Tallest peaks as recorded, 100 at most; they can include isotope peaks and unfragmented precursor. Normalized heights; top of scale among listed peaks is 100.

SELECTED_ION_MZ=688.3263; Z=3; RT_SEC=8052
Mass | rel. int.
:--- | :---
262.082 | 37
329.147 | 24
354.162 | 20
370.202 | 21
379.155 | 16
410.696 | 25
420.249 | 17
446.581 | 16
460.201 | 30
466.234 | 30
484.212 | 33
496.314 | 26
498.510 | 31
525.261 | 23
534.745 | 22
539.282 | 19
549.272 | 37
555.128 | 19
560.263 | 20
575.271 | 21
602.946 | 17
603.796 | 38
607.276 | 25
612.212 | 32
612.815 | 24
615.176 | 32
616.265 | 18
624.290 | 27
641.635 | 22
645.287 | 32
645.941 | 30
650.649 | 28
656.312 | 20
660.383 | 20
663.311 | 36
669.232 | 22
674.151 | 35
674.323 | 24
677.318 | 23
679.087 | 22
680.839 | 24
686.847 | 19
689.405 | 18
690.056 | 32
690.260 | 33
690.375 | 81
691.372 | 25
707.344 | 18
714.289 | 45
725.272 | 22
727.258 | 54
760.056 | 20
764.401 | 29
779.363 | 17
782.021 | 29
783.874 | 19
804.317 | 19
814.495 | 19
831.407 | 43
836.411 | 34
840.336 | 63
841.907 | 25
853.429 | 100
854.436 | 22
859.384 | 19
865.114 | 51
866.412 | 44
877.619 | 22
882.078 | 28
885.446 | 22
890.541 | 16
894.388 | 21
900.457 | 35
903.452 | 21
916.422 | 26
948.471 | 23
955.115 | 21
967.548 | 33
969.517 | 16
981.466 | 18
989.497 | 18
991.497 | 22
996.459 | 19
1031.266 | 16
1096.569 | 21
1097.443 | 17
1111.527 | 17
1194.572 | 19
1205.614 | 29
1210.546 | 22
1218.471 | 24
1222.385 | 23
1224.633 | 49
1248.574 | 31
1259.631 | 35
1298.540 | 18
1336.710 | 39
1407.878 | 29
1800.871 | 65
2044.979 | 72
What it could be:
  NM[Oxidation]AEQIIQEIYSQIQSK plus an aluminium ion in place of three protons (+23.958 Da), site not determined (0.40)
Observed mass: 2061.957 Da
Fragment matches:
262.082	b2
560.263	y9(2+)
624.290	y10(2+)
680.839	y11(2+)
690.375	y6
691.372	y6 M+1
836.411	y7-17
853.429	y7
854.436	y7 M+1
1097.443	b9
1210.546	b10

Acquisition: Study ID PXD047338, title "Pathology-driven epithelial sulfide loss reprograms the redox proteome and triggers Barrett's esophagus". The sample analysed here came from Homo sapiens. Sample conditions: material: esophageal biopsy. The protein sample was treated with trypsin for digestion. Instrument for these spectra: timsTOF Pro 2.